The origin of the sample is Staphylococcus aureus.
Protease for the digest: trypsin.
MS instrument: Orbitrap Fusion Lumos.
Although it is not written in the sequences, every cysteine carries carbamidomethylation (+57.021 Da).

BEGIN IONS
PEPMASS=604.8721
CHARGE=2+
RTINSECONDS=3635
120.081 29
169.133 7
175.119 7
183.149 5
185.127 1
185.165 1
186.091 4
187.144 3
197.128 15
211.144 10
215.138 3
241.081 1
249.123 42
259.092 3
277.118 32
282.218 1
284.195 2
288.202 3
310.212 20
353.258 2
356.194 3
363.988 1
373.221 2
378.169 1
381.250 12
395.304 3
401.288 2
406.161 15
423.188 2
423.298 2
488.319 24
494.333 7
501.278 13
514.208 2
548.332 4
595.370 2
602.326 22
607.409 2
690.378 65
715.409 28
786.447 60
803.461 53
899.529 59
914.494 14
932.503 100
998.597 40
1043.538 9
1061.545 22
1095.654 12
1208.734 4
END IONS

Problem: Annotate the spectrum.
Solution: 175.119 y(1); 183.149 a(2); 211.144 b(2); 282.218 a(3); 284.195 internal-VIA; 310.212 b(3); 356.194 y(3)-NH3; 373.221 y(3); 381.250 internal-PVIA; 395.304 a(4); 423.298 b(4); 494.333 b(5); 501.278 y(5); 548.332 y(11)^2+; 602.326 y(6); 715.409 y(7); 786.447 y(8); 899.529 y(9); 998.597 y(10); 1095.654 y(11); 1208.734 p

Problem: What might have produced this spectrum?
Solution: IPVIAITGAPTR - 99%
Probably mixed in: FEELSDSLIR [z=2] - 277.118 b(2); 288.202 y(2); 401.288 y(3); 406.161 b(3); 488.319 y(4); 690.378 y(6); 803.461 y(7); 932.503 y(8); 1061.545 y(9)